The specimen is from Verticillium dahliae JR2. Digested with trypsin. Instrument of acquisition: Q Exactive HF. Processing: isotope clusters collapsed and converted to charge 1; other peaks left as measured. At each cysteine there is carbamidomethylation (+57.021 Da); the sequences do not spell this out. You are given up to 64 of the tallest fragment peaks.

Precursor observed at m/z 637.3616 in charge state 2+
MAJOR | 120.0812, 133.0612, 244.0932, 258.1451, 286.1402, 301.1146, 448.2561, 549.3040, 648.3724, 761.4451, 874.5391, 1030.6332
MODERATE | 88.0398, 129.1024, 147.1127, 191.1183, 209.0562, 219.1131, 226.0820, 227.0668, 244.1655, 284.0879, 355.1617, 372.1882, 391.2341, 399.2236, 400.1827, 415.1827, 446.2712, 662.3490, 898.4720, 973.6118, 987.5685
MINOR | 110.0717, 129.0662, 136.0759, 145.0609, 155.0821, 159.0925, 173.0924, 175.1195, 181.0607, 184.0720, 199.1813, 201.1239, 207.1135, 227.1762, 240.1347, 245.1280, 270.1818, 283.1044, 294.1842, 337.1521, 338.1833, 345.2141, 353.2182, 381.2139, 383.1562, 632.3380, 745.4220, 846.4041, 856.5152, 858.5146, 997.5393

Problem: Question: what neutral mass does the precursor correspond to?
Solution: It comes to 1272.709 Da, via (m/z − 1.00728) × 2.

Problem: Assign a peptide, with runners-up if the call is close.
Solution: DQGVLLVTGPFK
Probability: 99%

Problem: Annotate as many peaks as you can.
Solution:
88.0398: a(1)
120.0812: imm(F)
129.1024: y(1)-H2O
147.1127: y(1)
155.0821: internal-GP
199.1813: internal-LL-CO
201.1239: internal-VT
226.0820: b(2)-H2O
227.0668: b(2)-NH3
227.1762: internal-LL
240.1347: internal-VTG-H2O
244.0932: b(2)
245.1280: internal-PF
258.1451: internal-VTG
270.1818: internal-GVL
283.1044: b(3)-H2O
284.0879: b(3)-NH3
294.1842: y(2)
301.1146: b(3)
372.1882: a(4)
383.1562: b(4)-NH3
391.2341: y(3)
400.1827: b(4)
448.2561: y(4)
549.3040: y(5)
648.3724: y(6)
874.5391: y(8)
973.6118: y(9)
1030.6332: y(10)

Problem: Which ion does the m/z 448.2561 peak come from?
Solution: The signal at m/z 448.2561 is annotated y(4): the last 4 residues (GPFK), charge 1+.